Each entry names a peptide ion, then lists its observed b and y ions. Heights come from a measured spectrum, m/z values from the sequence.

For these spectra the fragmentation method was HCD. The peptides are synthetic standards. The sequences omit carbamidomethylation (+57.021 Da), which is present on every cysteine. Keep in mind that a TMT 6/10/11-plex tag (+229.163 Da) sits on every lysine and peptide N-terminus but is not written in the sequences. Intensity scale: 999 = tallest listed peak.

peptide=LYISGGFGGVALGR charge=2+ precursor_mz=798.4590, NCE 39
175.119;390[y1] 232.140;80[y2] 343.254;999[b1] 345.224;70[y3] 416.262;90[y4] 506.318;699[b2] 515.330;30[y5] 572.352;50[y6]
619.402;330[b3] 629.373;60[y7] 706.434;110[b4] 763.455;50[b5] 776.441;50[y8] 820.477;180[b6] 833.463;60[y9] 890.484;240[y10]
967.545;80[b7] 977.516;599[y11] 1024.567;50[b8] 1081.588;290[b9] 1090.600;380[y12] 1180.656;90[b10] 1251.693;100[b11] 1253.664;739[y13]
1421.799;90[b13]

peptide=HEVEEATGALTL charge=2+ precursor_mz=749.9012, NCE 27
132.102;20[y1] 233.150;240[y2] 346.234;40[y3] 462.735;130[b6++] 513.259;150[b7++] 541.769;729[b8++] 577.288;999[b9++] 595.340;40[b3]
633.830;150[b10++] 684.354;400[b11++] 724.383;30[b4] 853.425;60[b5] 924.462;120[b6] 1025.510;70[b7] 1082.532;40[b8] 1153.569;220[b9]
1266.653;110[b10]

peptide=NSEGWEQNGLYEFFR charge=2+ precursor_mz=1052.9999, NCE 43
175.119;999[y1] 322.187;150[y2] 344.213;769[b1] 431.245;440[b2] 469.256;500[y3] 560.288;669[b3] 598.298;180[y4] 617.309;899[b4]
761.362;140[y5] 803.389;509[b5] 931.467;150[y7] 932.431;539[b6] 1045.510;160[y8] 1060.490;190[b7] 1173.569;230[y9] 1174.533;150[b8]
1231.554;270[b9] 1302.611;120[y10] 1545.712;140[y12]

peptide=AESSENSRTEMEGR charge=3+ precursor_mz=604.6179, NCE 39
175.119;250[y1] 232.140;999[y2] 301.207;90[b1] 361.183;100[y3] 430.250;180[b2] 439.711;30[y7++] 483.227;40[y8++] 492.223;260[y4]
517.282;130[b3] 540.249;320[y9++] 545.770;170[b8++] 596.294;50[b9++] 604.314;440[b4] 621.266;160[y5] 648.286;30[y11++] 660.815;440[b10++]
691.802;210[y12++] 722.314;370[y6] 726.335;220[b11++] 733.357;320[b5] 756.323;120[y13++] 790.857;569[b12++] 819.367;280[b13++] 847.399;90[b6]
934.432;40[b7]

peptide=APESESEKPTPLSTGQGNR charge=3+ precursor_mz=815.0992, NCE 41
175.119;509[y1] 289.162;40[y2] 301.207;999[b1] 346.183;120[y3] 398.260;50[b2] 474.242;60[y4] 527.303;230[b3] 531.263;190[y5]
614.335;130[b4] 632.311;100[y6] 658.859;80[b8++] 719.343;180[y7] 743.377;160[b5] 757.909;20[b10++] 830.409;110[b6] 832.427;70[y8]
929.480;300[y9] 959.452;130[b7] 1030.528;30[y10] 1127.580;230[y11]

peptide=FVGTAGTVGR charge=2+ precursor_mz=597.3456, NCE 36
175.119;509[y1] 232.140;120[y2] 331.209;120[y3] 377.239;699[b1] 432.257;80[y4] 476.307;380[b2] 489.278;90[y5] 533.328;170[b3]
560.315;130[y6] 634.376;370[b4] 661.363;150[y7] 705.413;360[b5] 718.384;799[y8] 762.435;549[b6] 817.453;999[y9] 863.482;749[b7]
962.551;150[b8] 1019.572;320[b9]

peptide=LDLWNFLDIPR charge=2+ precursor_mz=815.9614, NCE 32
175.119;176[y1] 272.172;235[y2] 343.254;176[b1] 385.256;999[y3] 458.281;470[b2] 571.365;176[b3] 757.445;118[b4] 871.488;176[b5]
874.478;118[y7] 1018.556;118[b6] 1060.557;118[y8] 1173.641;294[y9] 1246.667;823[b8] 1288.668;176[y10] 1359.751;118[b9]

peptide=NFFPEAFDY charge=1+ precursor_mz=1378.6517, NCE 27
344.213;100[b1] 491.282;290[b2] 638.350;999[b3] 735.403;30[b4] 741.309;170[y6] 864.445;260[b5] 888.377;60[y7] 935.482;300[b6]
1035.446;10[y8] 1082.551;210[b7] 1197.578;390[b8]

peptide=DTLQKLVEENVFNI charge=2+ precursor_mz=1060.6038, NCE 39
246.145;50[y2] 345.197;180[b1] 446.245;90[b2] 559.329;100[b3] 628.903;320[b7++] 687.387;100[b4] 693.424;400[b8++] 757.945;430[b9++]
814.967;999[b10++] 864.501;180[b11++] 888.509;20[y13++] 938.035;20[b12++] 995.057;40[b13++] 1044.645;90[b5] 1157.729;70[b6] 1256.798;50[b7]
1385.840;30[b8]

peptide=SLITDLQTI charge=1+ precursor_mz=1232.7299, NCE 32
132.102;10[y1] 317.202;280[b1] 361.208;10[y3] 430.286;669[b2] 543.370;569[b3] 644.418;200[b4] 759.445;999[b5] 872.529;240[b6]
1000.588;120[b7] 1101.635;20[b8]